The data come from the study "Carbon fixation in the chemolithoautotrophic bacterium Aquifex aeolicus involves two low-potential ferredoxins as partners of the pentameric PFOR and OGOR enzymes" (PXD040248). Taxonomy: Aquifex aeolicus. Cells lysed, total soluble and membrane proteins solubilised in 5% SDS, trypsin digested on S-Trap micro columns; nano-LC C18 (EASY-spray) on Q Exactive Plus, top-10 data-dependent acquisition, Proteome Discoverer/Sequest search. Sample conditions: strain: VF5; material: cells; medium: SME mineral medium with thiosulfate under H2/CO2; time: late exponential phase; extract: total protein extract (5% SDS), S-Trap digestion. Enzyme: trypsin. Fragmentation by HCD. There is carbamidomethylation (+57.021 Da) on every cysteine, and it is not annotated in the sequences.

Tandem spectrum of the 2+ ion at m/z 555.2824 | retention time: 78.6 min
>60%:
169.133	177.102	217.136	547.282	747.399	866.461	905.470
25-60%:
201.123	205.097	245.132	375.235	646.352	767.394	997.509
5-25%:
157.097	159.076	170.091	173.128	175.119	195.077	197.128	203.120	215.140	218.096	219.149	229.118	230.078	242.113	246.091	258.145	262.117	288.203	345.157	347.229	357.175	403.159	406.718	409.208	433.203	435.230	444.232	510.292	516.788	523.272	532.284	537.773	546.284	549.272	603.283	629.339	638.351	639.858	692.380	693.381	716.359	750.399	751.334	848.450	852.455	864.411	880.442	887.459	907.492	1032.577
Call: GFGTTVGN(deam)SLR
P(correct): 0.98
Molecular formula: C47H76N14O17
Monoisotopic mass: 1108.5513 Da
Share of listed intensity explained: 39%
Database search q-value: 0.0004
Protein match: DNA-directed RNA polymerase subunit alpha (rpoA, O66483)
Taxon: Aquifex aeolicus
Order taken from the database: G1-F2, G7-N8
Peak identities: 175.119: y1 | 177.102: a2 | 205.097: b2 | 258.145: TVG internal | 262.117: b3 | 288.203: y2 | 345.157: b4-H2O | 375.235: y3 | 444.232: y9-H2O^2 | 547.282: y5 | 646.352: y6 | 747.399: y7 | 848.450: y8 | 887.459: y9-H2O | 905.470: y9